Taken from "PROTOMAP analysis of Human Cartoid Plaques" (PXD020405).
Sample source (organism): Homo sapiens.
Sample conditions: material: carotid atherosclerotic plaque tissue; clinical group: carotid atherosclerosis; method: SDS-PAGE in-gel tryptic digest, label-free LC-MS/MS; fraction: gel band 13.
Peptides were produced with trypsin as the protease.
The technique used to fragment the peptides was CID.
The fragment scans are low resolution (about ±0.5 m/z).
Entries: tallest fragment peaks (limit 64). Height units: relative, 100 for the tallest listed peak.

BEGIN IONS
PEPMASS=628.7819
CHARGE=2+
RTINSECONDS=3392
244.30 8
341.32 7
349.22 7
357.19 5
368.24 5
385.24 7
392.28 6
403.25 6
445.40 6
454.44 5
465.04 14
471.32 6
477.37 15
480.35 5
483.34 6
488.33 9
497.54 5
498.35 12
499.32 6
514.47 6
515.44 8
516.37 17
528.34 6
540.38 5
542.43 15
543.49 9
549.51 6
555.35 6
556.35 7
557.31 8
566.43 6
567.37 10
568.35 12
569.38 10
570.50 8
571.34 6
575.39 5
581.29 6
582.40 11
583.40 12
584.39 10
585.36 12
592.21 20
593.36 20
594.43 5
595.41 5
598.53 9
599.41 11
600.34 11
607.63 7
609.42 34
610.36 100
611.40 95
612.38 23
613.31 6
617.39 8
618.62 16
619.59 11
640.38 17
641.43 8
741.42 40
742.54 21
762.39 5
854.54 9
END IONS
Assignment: TGDEITYQC[+57.0215]R[+14.0157]
Match probability: 90%
Mods: carbamidomethylation on C9 and methylation on R10; Calculated monoisotopic mass: 1255.5503 Da; Mass error: -0.8 ppm; Matched intensity: 22%; Cleavages seen: 5 of 9; Protein match: Complement factor H (CFH, P08603); Location: 286-295
Fragment ions: 741.42 [y5], 742.54 [y5 iso1], 640.38 [y4], 516.37 [b5], 477.37 [y3], 498.35 [b5-18], 599.41 [b6-18], 854.54 [y6], 641.43 [y4 iso1], 617.39 [b6], 349.22 [y2], 385.24 [b4-18], 403.25 [b4], 762.39 [b7-18]